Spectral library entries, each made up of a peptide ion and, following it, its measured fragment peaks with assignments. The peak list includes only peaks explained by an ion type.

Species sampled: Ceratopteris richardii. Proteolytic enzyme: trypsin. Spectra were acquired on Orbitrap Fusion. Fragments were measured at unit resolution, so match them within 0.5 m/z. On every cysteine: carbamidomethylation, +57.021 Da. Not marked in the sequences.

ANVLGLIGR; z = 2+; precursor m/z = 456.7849
186.21 <12> (b2)
285.24 <23> (b3)
327.15 <6> (y3-18)
345.21 <18> (y3)
380.15 <6> (b4-18)
398.15 <46> (b4)
515.29 <100> (y5)
516.26 <46> (y5 M+1)
568.33 <14> (b6)
628.41 <85> (y6)
664.41 <13> (b7-17)
681.53 <19> (b7)
727.52 <8> (y7)
Posterior probability: 0.99

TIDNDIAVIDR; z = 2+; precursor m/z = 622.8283
187.00 <11> (a2)
403.12 <24> (y3)
484.17 <10> (y4-18)
502.20 <27> (y4)
503.14 <8> (y4 M+1)
542.07 <10> (b5-17)
559.06 <15> (b5)
573.22 <29> (y5)
574.17 <9> (y5 M+1)
613.33 <100> (precursor-18^2)
655.11 <9> (b6-17)
672.34 <10> (b6)
686.20 <14> (y6)
801.23 <10> (y7)
824.23 <21> (b8-18)
842.27 <12> (b8)
1030.21 <75> (y9)
1031.32 <44> (y9 M+1)
Posterior probability: 0.99